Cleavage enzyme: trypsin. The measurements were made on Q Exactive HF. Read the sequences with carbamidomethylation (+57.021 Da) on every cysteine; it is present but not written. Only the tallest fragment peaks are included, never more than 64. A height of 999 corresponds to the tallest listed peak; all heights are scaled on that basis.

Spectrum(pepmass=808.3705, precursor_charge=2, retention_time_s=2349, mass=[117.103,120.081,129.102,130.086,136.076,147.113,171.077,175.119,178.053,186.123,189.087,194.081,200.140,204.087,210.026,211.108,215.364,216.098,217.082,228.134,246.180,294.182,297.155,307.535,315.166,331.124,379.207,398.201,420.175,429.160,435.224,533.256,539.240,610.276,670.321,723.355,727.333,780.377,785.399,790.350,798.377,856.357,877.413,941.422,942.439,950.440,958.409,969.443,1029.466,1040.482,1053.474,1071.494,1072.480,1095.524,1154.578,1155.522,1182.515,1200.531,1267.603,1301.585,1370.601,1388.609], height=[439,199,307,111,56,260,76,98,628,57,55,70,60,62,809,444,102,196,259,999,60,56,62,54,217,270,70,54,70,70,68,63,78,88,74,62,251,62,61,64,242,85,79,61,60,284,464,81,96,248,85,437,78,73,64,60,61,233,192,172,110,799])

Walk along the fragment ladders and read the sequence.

The precursor ion (m/z 808.3705, charge 2+) has a neutral mass of 1614.726 Da.

Take water plus a proton (19.018) as the start and read the y series from the C-terminus:
y(n) 420.175: +401.157 = an unresolved gap
y(n) 533.256: +113.081 = L/I
y(n) 670.321: +137.065 = H
y(n) 727.333: +57.012 = G
y(n) 798.377: +71.044 = A
y(n) 958.409: +160.032 = C(+57.02)
y(n) 1071.494: +113.085 = L/I
y(n) 1200.531: +129.037 = E
y(n) 1301.585: +101.054 = T
y(n) 1388.609: +87.024 = S
Subtract the last y ion from the whole peptide (MH+): 227.12 = possibly A + R, or L/I + N, or Q + V (order not shown)

Start at 1.007 (a proton) and follow the b series from the N-terminus:
b2 228.134: +227.127 = possibly A + R, or L/I + N, or Q + V (order not shown)
b3 315.166: +87.032 = S
b(n) 1267.603: +952.437 = an unresolved gap
Spacing between the final b ion and MH+ minus water: 330.12 = an unresolved gap

Between the cleavages of b 1267.603 and y 420.175, by the precursor mass: 71.04 = A

Partial sequence: [227.127 Da]STELCAGHLA[330.12 Da]. L = Leu or Ile.

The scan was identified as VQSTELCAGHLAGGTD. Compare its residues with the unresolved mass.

- VQ: calculated 227.127, observed 227.127
- GGTD: calculated 330.118, observed 330.12
Whole peptide: calculated 1614.731 Da, measured 1614.726.

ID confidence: confident, 99%
Peak assignments: 171.077 (ST-H2O internal), 189.087 (ST internal), 200.140 (a2), 211.108 (b2-NH3), 216.098 (QS internal), 217.082 (y2-H2O), 228.134 (b2), 297.155 (b3-H2O), 315.166 (b3), 331.124 (y4-H2O), 379.207 (AGHL internal), 398.201 (b4-H2O), 420.175 (y5), 533.256 (y6), 670.321 (y7), 727.333 (y8), 780.377 (y9-H2O), 798.377 (y9), 958.409 (y10), 1053.474 (y11-H2O), 1071.494 (y11), 1182.515 (y12-H2O), 1200.531 (y12), 1267.603 (b12), 1301.585 (y13), 1370.601 (y14-H2O), 1388.609 (y14)